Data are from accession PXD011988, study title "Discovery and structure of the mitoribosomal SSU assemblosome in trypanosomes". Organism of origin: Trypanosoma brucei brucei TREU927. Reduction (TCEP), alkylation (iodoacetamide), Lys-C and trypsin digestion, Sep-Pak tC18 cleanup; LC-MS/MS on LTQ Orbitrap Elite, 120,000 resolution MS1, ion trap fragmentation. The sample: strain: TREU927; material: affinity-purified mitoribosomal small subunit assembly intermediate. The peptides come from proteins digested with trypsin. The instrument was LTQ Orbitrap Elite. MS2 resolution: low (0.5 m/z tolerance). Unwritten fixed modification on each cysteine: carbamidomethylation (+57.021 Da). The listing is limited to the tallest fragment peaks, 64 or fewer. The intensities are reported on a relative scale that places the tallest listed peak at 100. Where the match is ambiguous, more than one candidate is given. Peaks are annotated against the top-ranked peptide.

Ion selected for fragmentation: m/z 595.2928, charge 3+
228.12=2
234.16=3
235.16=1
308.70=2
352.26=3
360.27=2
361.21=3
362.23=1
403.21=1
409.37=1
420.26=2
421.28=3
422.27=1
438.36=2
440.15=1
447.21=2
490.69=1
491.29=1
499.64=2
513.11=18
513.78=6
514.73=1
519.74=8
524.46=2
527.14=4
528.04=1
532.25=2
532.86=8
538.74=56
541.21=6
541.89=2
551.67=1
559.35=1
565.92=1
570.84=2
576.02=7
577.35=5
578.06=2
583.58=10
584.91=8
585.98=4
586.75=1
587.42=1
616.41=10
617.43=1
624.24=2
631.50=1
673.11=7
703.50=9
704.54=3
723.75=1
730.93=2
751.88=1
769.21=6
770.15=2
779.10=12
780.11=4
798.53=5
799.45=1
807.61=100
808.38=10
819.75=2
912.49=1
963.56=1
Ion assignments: 228.12 is b3, 352.26 is y7++, 361.21 is y3, 538.74 is y16+++, 584.91 is b12++, 616.41 is y6, 617.43 is y6 iso1, 673.11 is y13++, 703.50 is y7, 704.54 is y7 iso1, 769.21 is b16++, 779.10 is y15++, 807.61 is y16++
Best candidate: GIGPDCHSSGLSPSALTK
P(correct): 0.99
Formula: C74H122N22O27S
Calculated mass: 1782.8570 Da
Precursor error: -0.3 ppm
Matched intensity: 59%
Backbone bonds with an ion: 7 of 17
From protein: Uncharacterized protein (Tb10.6k15.1200, Q38A53)
Precursor neutral mass: 1782.857 Da